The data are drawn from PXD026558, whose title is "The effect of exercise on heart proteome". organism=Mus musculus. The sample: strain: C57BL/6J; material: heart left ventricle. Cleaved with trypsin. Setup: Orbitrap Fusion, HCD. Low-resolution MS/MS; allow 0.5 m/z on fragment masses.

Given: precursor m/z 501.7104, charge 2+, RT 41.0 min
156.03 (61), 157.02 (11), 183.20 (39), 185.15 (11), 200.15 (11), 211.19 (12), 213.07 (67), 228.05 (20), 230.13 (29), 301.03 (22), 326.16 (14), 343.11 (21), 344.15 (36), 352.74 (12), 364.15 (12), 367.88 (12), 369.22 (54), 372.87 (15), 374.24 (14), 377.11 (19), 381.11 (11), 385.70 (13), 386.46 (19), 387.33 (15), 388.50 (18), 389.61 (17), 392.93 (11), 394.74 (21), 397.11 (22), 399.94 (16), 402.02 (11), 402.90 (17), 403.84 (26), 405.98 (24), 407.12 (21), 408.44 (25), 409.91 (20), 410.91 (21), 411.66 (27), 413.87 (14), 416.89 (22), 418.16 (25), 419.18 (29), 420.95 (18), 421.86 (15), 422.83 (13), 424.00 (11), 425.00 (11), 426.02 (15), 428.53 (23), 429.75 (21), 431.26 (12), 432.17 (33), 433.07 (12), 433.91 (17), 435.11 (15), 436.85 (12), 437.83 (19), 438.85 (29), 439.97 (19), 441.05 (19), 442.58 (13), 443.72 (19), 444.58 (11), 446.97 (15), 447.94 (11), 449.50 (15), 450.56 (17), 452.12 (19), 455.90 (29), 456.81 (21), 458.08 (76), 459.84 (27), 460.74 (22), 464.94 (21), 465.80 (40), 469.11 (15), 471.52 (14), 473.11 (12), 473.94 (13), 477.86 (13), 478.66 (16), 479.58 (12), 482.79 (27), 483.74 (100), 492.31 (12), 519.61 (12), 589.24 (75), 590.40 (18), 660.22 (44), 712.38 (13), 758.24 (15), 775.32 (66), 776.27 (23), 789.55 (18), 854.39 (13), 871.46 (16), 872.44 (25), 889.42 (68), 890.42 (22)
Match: INDAMNMGH (secure)
PTMs: none
Formula: C39H63N13O14S2
Calculated monoisotopic mass: 1001.4059 Da
Matched intensity: 29%
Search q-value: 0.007
Protein match: Ubiquinone biosynthesis protein COQ9, mitochondrial (Coq9, Q8K1Z0)
Species: Mus musculus
Measured neutral mass: 1001.406 Da
Specificity: one end was not made by the enzyme
Peak annotations:
156.03  y1
213.07  y2
344.15  y3
458.08  y4
589.24  y5
660.22  y6
775.32  y7
889.42  y8
228.05  b2
343.11  b3
211.19  b2-NH3
397.11  b4-NH3
200.15  a2
326.16  b3-NH3 or y3-H2O
590.40  y5 isotope
776.27  y7 isotope
890.42  y8 isotope